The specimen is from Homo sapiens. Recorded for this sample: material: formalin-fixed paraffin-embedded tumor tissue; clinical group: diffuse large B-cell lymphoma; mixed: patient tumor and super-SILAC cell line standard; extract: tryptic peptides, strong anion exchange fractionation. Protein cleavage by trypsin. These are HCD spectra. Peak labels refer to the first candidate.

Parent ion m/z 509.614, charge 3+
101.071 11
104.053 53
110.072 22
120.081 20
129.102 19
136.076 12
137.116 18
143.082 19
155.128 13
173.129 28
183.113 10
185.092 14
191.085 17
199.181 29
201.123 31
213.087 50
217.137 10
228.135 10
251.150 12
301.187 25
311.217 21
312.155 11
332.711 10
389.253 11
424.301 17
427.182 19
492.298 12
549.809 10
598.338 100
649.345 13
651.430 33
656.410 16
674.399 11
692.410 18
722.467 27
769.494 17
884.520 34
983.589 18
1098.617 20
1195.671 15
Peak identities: none
Call: not identified
Precursor neutral mass: 1525.820 Da